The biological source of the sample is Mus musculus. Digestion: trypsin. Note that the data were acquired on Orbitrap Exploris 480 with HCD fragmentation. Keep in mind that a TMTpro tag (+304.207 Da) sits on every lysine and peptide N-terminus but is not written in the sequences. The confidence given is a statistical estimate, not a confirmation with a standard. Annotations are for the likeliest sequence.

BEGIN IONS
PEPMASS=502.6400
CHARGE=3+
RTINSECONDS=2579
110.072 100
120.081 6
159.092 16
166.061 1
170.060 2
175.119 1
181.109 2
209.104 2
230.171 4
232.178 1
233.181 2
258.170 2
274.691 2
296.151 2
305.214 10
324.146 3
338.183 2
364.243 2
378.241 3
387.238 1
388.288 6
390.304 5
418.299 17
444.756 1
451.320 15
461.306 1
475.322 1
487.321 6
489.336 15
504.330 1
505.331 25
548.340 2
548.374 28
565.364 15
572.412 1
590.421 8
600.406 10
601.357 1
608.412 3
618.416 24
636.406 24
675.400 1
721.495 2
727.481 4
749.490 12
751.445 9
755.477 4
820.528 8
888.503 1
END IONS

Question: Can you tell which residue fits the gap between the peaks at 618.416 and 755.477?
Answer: The residue matching the gap of 137.061 is histidine (H), residue mass 137.059.

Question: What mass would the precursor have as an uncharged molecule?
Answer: 1504.898 Da. Working: subtract the proton mass 1.00728 from the m/z, then multiply by 3.

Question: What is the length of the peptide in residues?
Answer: 7 residues long.

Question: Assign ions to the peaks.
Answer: Imm-H at 110.07 | Imm-W at 159.09 | HW-CO internal at 296.15 | intact tag at 305.21 | HW internal at 324.15 | SLH internal at 338.18 | b_4^2+ at 378.24 | a_1 at 390.30 | b_1 at 418.30 | y_4^2+ at 444.76 | y_1 at 451.32 | b_2-H2O at 487.32 | b_2 at 505.33 | y_2-NH3 at 548.34 | y_2 at 565.36 | a_3 at 590.42 | b_3-H2O at 600.41 | b_3 at 618.42 | a_4 at 727.48 | y_3 at 751.45 | b_4 at 755.48 | y_4 at 888.50

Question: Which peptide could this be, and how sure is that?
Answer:
  ISLHWNK (90%)

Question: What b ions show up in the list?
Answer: b1, b2, b3 and b4.

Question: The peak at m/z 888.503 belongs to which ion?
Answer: The peak at m/z 888.503 is assigned to y_4, which represents the last 4 residues (HWNK), charge 1+.

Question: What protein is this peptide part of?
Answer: Zinc-alpha-2-glycoprotein (Azgp1, Q64726), residues 230 to 236.